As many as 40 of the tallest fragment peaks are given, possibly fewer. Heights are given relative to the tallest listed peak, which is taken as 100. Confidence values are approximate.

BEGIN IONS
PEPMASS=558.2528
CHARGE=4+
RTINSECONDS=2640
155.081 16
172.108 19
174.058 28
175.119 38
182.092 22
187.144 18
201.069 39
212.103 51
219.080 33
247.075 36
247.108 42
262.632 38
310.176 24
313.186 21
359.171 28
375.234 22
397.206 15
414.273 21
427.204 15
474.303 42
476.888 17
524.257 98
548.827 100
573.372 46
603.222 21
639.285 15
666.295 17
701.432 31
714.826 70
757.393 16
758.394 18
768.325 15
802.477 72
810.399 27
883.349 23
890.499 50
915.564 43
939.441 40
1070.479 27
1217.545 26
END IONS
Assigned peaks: [(175.12, "y1 +R"), (427.20, "y3 +HD"), (524.26, "y4 +P"), (262.63, "y4++"), (639.29, "y5 +D"), (768.33, "y6 +E"), (883.35, "y7 +D")]
Candidates: {"EYDPLKAGSIDGTDEDPHDR": 0.90}
Modified residues: none | Monoisotopic mass: 2228.9822 Da | Mass error: -0.0 ppm | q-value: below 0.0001 | Measured neutral mass: 2228.982 Da | Order taken from the database: E1-T13, H18-D19
Another precursor seems to contribute: QAITQVVISR, 2+, precursor 557.83. Ions: b3 313.19, y3 375.23, y4 474.30, y5 573.37, y6 701.43, y7 802.48, y8 915.56

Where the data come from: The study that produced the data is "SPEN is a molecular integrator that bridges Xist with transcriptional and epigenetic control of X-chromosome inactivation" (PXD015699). The specimen is from Mus musculus. Conditions of this sample: material: nuclear extract; extract: GFP-trap immunoprecipitate. Enzyme: trypsin. Fragmentation: HCD; instrument: Q Exactive HF-X.